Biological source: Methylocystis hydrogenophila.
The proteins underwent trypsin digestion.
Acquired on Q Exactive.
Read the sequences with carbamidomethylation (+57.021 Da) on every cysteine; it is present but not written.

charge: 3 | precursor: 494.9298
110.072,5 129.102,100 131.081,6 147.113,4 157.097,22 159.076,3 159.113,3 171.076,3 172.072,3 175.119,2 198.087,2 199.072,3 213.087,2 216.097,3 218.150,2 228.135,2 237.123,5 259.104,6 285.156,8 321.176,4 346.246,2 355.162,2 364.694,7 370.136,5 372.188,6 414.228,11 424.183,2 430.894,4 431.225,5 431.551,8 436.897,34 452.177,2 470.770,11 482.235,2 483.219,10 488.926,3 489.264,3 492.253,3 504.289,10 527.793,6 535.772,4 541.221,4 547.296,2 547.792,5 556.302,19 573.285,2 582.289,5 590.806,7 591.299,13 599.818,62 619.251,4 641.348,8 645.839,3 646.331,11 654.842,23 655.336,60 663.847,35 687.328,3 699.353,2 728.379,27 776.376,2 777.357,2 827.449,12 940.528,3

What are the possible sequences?
GVQSGNLVSHSNRK (secure)

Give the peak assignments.
immonium H at 110.07 | a2 at 129.10 | y1 at 147.11 | b2 at 157.10 | internal-GN at 172.07 | internal-QS-H2O at 198.09 | internal-QS at 216.10 | internal-VQ at 228.14 | internal-SGN at 259.10 | b3 at 285.16 | y5^2 at 321.18 | b4-NH3 at 355.16 | y6^2 at 364.69 | b4 at 372.19 | y7^2 at 414.23 | y8^2 at 470.77 | p-H2O^3 at 488.93 | p-H2O^3 iso1 at 489.26 | y4 at 504.29 | y9^2 at 527.79 | y10-H2O^2 at 547.30 | y10-NH3^2 at 547.79 | y10^2 at 556.30 | y11-NH3^2 at 591.30 | y11^2 at 599.82 | y5 at 641.35 | y12-H2O^2 at 654.84 | y12-NH3^2 at 655.34 | y12^2 at 663.85 | y6 at 728.38 | y7 at 827.45 | y8 at 940.53

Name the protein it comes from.
Large ribosomal subunit protein bL28 (rpmB, A0A3G8M5M3, Methylocystis rosea), residues 11 to 24.

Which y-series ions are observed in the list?
y1, y4, y5, y6, y7, y8, y9, y10, y11 and y12.